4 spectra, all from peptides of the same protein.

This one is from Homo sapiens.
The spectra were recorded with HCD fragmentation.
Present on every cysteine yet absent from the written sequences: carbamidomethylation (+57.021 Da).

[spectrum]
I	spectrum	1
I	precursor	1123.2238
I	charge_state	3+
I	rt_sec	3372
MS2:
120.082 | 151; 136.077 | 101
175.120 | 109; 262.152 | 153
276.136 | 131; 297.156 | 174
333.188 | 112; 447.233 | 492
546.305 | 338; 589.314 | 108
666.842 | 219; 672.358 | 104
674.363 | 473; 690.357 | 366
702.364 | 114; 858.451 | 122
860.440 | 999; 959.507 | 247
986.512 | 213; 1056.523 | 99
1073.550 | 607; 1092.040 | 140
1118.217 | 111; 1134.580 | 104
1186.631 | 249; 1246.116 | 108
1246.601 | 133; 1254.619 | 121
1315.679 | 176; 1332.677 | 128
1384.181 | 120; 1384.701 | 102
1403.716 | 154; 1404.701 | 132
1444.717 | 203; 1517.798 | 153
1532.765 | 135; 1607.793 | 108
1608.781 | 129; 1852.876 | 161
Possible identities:
1. [Acetyl]-VSRGFTPAQFQAALDEYEELNVWQVNASR (prob. 0.99)
Peaks accounted for: 120.08 imm(F), 136.08 imm(Y), 175.12 y(1), 262.15 y(2), 276.14 int QF, 297.16 int PAQ, 333.19 y(3), 447.23 y(4), 546.31 y(5), 589.31 b(5), 666.84 b(12)(2+), 672.36 b(6)-H2O, 674.36 y(6), 690.36 b(6), 702.36 b(13)(2+), 858.45 b(8), 860.44 y(7), 959.51 y(8), 986.51 b(9), 1056.52 y(9)-NH3, 1073.55 y(9), 1186.63 y(10), 1246.12 b(22)-NH3(2+), 1246.60 y(21)-H2O(2+), 1254.62 b(22)(2+), 1315.68 y(11), 1332.68 b(12), 1403.72 b(13), 1444.72 y(12), 1607.79 y(13)

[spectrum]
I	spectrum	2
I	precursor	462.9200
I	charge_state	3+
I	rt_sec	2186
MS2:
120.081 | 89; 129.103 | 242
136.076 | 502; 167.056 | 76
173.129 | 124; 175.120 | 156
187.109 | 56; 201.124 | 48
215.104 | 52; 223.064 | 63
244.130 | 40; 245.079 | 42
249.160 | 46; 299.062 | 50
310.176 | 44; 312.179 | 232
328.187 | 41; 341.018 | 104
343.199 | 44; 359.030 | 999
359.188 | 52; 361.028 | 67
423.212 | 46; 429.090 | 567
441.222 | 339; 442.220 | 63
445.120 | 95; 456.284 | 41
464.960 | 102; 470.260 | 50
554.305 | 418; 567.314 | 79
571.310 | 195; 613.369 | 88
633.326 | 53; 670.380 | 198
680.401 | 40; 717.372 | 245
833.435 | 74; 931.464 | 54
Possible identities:
1. KDVLDVYIEHR (prob. 0.99)
Peaks accounted for: 136.08 imm(Y), 175.12 y(1), 187.11 int DV-CO, 215.10 int DV, 244.13 b(2), 312.18 y(2), 328.19 int DVL, 343.20 b(3), 359.19 y(5)(2+), 423.21 y(3)-H2O, 441.22 y(3), 456.28 b(4), 554.31 y(4), 571.31 b(5), 670.38 b(6), 717.37 y(5), 833.44 b(7), 931.46 y(7)

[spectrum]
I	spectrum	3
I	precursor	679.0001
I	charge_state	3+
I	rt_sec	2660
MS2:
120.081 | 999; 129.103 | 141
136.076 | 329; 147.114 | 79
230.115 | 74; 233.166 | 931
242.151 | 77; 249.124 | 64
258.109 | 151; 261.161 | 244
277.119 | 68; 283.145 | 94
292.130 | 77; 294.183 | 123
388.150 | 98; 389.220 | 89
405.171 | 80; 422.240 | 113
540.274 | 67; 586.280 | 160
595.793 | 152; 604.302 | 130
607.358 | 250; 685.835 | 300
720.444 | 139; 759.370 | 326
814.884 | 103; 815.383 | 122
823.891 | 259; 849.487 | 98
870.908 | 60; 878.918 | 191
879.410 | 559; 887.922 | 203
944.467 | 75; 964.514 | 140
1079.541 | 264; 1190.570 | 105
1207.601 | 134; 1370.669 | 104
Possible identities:
1. FLQEFYQDDELGKKQF (prob. 0.99)
Peaks accounted for: 120.08 imm(F), 136.08 imm(Y), 230.12 int QE-CO, 233.17 a(2), 242.15 int LQ, 258.11 int QE, 261.16 b(2), 277.12 y(2)-NH3, 292.13 int YQ, 389.22 b(3), 422.24 y(3), 540.27 y(9)(2+), 595.79 y(10)-NH3(2+), 604.30 y(10)(2+), 607.36 y(5), 685.84 y(11)(2+), 720.44 y(6), 759.37 y(12)(2+), 814.88 y(13)-H2O(2+), 815.38 y(13)-NH3(2+), 823.89 y(13)(2+), 849.49 y(7), 878.92 y(14)-H2O(2+), 879.41 y(14)-NH3(2+), 887.92 y(14)(2+), 944.47 y(15)(2+), 964.51 y(8), 1079.54 y(9), 1190.57 y(10)-NH3, 1207.60 y(10), 1370.67 y(11)

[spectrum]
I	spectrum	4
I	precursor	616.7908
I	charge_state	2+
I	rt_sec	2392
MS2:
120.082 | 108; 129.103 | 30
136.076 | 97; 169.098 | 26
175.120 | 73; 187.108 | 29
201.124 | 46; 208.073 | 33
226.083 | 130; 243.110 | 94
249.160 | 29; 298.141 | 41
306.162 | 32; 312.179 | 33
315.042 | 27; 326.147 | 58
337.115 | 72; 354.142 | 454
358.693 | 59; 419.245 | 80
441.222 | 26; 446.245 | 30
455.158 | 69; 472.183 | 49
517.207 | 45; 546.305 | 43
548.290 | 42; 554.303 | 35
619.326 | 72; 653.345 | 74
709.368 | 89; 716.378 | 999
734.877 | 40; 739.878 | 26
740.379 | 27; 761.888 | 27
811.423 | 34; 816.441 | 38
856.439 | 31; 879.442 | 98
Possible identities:
1. [Gln->pyro-Glu]-QNQYPAELMR (prob. 0.99)
Peaks accounted for: 136.08 imm(Y), 169.10 int PA, 175.12 y(1), 208.07 b(2)-H2O, 226.08 b(2), 243.11 int NQ, 298.14 int PAE, 306.16 y(2), 326.15 a(3), 337.12 b(3)-NH3, 354.14 b(3), 358.69 y(6)(2+), 419.25 y(3), 517.21 b(4), 548.29 y(4), 619.33 y(5), 716.38 y(6), 879.44 y(7)

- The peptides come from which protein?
  DNA replication licensing factor MCM7 (MCM7, P33993).

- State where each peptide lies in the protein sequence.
  FLQEFYQDDELGKKQF (16-31), KDVLDVYIEHR (96-106), QNQYPAELMR (123-132), VSRGFTPAQFQAALDEYEELNVWQVNASR (685-713).

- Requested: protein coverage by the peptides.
  The protein has 719 residues and they cover 66 of them (9%).